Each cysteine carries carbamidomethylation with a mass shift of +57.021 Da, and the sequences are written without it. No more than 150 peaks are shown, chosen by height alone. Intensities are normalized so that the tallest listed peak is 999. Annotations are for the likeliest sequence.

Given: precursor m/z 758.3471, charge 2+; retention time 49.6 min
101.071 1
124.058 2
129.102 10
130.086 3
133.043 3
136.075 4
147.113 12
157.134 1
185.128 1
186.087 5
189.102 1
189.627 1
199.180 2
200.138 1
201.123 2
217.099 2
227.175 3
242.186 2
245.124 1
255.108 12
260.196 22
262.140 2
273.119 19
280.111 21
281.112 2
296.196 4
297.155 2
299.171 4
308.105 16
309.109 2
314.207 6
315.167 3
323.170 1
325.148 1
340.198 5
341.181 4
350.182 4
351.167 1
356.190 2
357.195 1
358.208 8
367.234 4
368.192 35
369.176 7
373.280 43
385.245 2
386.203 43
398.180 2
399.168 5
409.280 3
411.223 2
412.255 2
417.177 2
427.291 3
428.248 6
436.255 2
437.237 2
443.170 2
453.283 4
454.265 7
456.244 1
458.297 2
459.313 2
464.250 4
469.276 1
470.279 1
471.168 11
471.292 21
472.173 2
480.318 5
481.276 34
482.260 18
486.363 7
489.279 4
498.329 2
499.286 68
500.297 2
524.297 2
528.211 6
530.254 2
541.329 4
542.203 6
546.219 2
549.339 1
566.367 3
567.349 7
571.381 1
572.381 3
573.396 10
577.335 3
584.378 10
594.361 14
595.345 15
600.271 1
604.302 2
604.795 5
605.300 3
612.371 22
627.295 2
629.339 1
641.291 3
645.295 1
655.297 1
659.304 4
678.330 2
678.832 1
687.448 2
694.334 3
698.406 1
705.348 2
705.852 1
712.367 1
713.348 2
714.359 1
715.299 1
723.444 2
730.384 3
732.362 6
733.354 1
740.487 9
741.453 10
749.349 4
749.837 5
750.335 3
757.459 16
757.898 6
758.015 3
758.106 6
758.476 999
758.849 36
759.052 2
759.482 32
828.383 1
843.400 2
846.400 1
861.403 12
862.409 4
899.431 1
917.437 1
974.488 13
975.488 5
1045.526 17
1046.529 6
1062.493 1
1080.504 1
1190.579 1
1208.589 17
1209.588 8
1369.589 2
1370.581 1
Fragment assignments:
m/z 147.11: y1
m/z 262.14: y2
m/z 489.28: y4
m/z 604.30: y5
m/z 732.36: y6
m/z 861.40: y7
m/z 974.49: y8
m/z 1045.53: y9
m/z 1208.59: y10
m/z 604.80: y10++
m/z 678.33: y11++
m/z 308.11: b2
m/z 471.17: b3
m/z 542.20: b4
m/z 1369.59: b11
m/z 129.10: y1-H2O
m/z 130.09: y1-NH3
m/z 315.17: y3-H2O
m/z 843.40: y7-H2O
m/z 1190.58: y10-H2O
m/z 133.04: a1
m/z 280.11: a2
m/z 443.17: a3
m/z 749.35: prec-H2O++
m/z 749.84: prec-NH3++
m/z 101.07: immonium Q
m/z 136.08: immonium Y
m/z 281.11: a2 M+1
m/z 309.11: b2 M+1
m/z 472.17: b3 M+1
m/z 605.30: y10++ M+1
m/z 678.83: y11++ M+1
m/z 750.34: prec-NH3++ M+1
m/z 862.41: y7 M+1
m/z 975.49: y8 M+1
m/z 1046.53: y9 M+1
m/z 1209.59: y10 M+1
m/z 1370.58: b11 M+1
Assignment: CFYALEQDRADK
Probability correct: 99%
PTMs: only the fixed ones
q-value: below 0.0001
Residues whose order the peaks leave open: R9-A10

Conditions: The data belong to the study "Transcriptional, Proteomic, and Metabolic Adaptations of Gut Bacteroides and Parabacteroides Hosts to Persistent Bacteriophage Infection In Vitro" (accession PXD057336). The protease here was trypsin. Spectra were acquired by HCD fragmentation; the instrument was Orbitrap Exploris 480.